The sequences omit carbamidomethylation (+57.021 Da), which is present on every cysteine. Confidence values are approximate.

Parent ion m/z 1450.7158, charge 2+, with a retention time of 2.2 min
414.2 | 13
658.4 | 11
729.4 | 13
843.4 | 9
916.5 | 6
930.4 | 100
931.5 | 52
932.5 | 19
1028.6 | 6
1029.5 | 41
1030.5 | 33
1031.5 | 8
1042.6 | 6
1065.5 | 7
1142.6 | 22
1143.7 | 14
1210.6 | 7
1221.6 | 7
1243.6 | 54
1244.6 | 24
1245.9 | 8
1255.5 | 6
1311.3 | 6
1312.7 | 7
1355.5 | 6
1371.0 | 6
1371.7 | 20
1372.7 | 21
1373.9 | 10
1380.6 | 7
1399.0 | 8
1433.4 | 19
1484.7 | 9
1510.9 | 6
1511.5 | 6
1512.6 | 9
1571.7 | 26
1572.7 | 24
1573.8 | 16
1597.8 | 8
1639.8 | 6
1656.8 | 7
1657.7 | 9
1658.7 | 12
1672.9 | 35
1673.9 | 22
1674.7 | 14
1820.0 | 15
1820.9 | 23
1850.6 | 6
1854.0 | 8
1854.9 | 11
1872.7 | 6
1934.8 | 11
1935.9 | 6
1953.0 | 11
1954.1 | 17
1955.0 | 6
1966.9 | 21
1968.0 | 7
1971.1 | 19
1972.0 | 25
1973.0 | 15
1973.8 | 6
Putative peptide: SSSLSGSLQSFFTSLQTLVSNAEDPAAR
Confidence in the match: 0.99
Chemical formula: C124H198N34O46; Theoretical neutral mass: 2899.4199 Da; Precursor error: -1.0 ppm; Share of listed intensity explained: 66%; Cleavages seen: 14 of 27; Residues whose order the peaks leave open: S1-S10, E23-D24, P25-R28
Fragment assignments:
ion	m/z
y4	414.2
y6	658.4
y7	729.4
y8	843.4
b10-H2O	916.5
y9	930.4
y9 M+1	931.5
y10	1029.5
y10 M+1	1030.5
y11	1142.6
y11 M+1	1143.7
b12-H2O	1210.6
y12	1243.6
y12 M+1	1244.6
y25-H2O++	1311.3
b13-NH3	1312.7
y13	1371.7
y13 M+1	1372.7
y14	1484.7
y15	1571.7
y15 M+1	1572.7
b16-H2O	1639.8
b16	1657.7
y16	1672.9
y16 M+1	1673.9
y17	1820.0
b18-H2O	1854.0
b18-NH3	1854.9
b19-H2O	1953.0
y18	1966.9
y18 M+1	1968.0

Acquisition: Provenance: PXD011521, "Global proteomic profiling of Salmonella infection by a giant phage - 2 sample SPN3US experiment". The study profiles the proteome of Salmonella enterica serovar Typhimurium cells infected with the giant phage SPN3US. It compares them with an uninfected culture at 20 minutes post infection. Each sample's gel lane was cut into six slices that were analysed separately. Enzyme used for proteolysis: trypsin. Instrument used: LTQ Orbitrap Velos. Fragment masses are of low resolution, good to about 0.5 m/z.